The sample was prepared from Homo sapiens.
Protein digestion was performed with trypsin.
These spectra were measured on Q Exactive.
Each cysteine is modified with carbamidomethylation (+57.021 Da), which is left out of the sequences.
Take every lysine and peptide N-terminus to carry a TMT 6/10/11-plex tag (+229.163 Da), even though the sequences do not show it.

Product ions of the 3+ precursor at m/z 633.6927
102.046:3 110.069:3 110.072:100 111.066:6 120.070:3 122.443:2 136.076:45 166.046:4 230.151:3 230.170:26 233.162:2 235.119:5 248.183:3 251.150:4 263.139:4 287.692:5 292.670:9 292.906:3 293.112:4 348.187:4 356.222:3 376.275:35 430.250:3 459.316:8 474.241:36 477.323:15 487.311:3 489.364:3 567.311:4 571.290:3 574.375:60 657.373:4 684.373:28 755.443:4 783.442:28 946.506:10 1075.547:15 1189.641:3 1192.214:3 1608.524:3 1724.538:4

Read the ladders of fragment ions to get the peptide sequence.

The precursor sits at m/z 633.6927 with charge 3+, so the neutral mass is 1898.056 Da.

Reading from the C-terminal end, the y series starts at water plus a proton (19.018):
y1 376.275: +357.257 = K(+229.16)
y2 477.323: +101.048 = T
y3 574.375: +97.052 = P
From: last y ion; to: whole peptide (MH+); difference: 1324.69 = a stretch of undetermined residues

b ladder, starting at 1.007 for a proton, read from the N-terminus:
b2 474.241: +473.234 = possibly D + E, or M(+15.99) + P, after taking off the terminal +229.16 (order not shown)
b3 571.290: +97.049 = P
b4 684.373: +113.083 = L/I
b5 783.442: +99.069 = V
b6 946.506: +163.064 = Y
b7 1075.547: +129.041 = E

Given the precursor mass, the b ion at 1075.547 and the y ion at 574.375 break bonds that are 250.15 apart: possibly H + L/I (order not shown)

Partial sequence: <gap 473.234>PLVYE<gap 250.15>PTK. Mass does not tell L from I, so L stands for either.

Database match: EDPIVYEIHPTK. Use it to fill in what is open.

(tmt)-ED accounts for the 473.234 gap (calc. 473.232).
IH accounts for the 250.15 gap (calc. 250.143).
Total: 1898.056 Da calculated, 1898.056 Da from the precursor.

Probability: 99%
Peak assignments: y1 = 376.28, y2 = 477.32, y3 = 574.38, y3(2+) = 287.69, y4(2+) = 356.22, b2 = 474.24, b3 = 571.29, b4 = 684.37, b5 = 783.44, b6 = 946.51, b7 = 1075.55, y2-H2O = 459.32, int HP = 235.12, int IH = 251.15, int VY = 263.14, int YE = 293.11, imm H = 110.07, imm Y = 136.08, cleaved tag = 230.17